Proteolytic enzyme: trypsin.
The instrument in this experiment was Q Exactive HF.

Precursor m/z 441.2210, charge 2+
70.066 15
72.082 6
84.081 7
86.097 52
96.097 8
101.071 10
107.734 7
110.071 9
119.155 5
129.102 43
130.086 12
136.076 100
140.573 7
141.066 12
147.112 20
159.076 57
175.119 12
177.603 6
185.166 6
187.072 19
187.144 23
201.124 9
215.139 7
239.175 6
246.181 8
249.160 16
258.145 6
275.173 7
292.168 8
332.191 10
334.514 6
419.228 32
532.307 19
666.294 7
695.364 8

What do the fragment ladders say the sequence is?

The neutral mass calculated from the precursor m/z 441.2210 and charge 2+ is 880.427 Da.

y-ion series, C-terminus onward, starting at 19.018 (water plus a proton):
y1 147.112: +128.094 = K
y2 275.173: +128.061 = Q
y3 332.191: +57.018 = G
y4 419.228: +87.037 = S
y5 532.307: +113.079 = L/I
y6 695.364: +163.057 = Y
MH+ exceeds the last y ion by 186.07, corresponding to maybe W, or A + D, or E + G; order not shown

So far the sequence reads {186.07}YLSGQK, with masses in place of the unread parts. Read L as L or I.

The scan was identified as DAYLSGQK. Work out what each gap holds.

Gap 186.07 -> DA (186.064)
Total: 880.429 Da calculated, 880.427 Da from the precursor.

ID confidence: near certain
Matched peaks:
K-NH3 immonium	84.081
L/I immonium	86.097
Q immonium	101.071
y1-H2O	129.102
y1-NH3	130.086
Y immonium	136.076
y1	147.112
a2	159.076
b2	187.072
int LS	201.124
y2-NH3	258.145
y2	275.173
y3	332.191
y4	419.228
y5	532.307
y6	695.364